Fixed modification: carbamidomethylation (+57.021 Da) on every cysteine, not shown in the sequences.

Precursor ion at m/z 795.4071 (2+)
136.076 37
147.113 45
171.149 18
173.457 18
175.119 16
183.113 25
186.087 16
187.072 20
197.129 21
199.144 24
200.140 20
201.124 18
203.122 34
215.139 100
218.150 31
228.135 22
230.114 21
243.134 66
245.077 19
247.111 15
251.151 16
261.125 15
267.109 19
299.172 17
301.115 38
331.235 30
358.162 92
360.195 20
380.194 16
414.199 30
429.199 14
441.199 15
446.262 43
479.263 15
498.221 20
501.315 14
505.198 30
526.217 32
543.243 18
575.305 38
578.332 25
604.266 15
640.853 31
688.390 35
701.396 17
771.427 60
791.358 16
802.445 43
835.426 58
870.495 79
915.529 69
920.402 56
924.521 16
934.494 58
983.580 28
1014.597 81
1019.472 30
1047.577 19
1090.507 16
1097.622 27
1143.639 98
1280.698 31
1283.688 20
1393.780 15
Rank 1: LEDANLVM[Oxidation]IEDLAK
Posterior probability: 0.99
Next best: n/a
Modified residues: oxidation on M8
Formula: C68H116N16O25S
Calculated monoisotopic mass: 1588.8018 Da
Error: -1.4 ppm
Explained intensity: 52%
Bond coverage: 12 of 13
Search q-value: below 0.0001
From protein: Pseudaminic acid synthase (pseI, D5RFF8)
Taxon: Fusobacterium nucleatum
Stretches of unproven order: L1-E2
Explained peaks:
147.113 y1
200.140 y2-18
201.124 y2-17
215.139 a2
218.150 y2
243.134 b2
299.172 int ANL
301.115 int DAN
331.235 y3
358.162 b3
360.195 int LVM[Oxidation]
414.199 int DANL
429.199 b4
446.262 y4
505.198 int M[Oxidation]IED
526.217 b5-17
543.243 b5
575.305 y5
688.390 y6
771.427 y7-64
835.426 y7
870.495 y8-64
934.494 y8
983.580 y9-64
1047.577 y9
1097.622 y10-64
1283.688 y12-64

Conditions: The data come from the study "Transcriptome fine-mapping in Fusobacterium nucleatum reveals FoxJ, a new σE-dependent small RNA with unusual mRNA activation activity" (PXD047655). Organism of origin: Fusobacterium nucleatum subsp. nucleatum ATCC 23726. Experimental condition: strain: ATCC 23726; material: cells; genome: NZ_CP028109.1. Digested with trypsin. MS instrument: Orbitrap Fusion | fragmentation: HCD.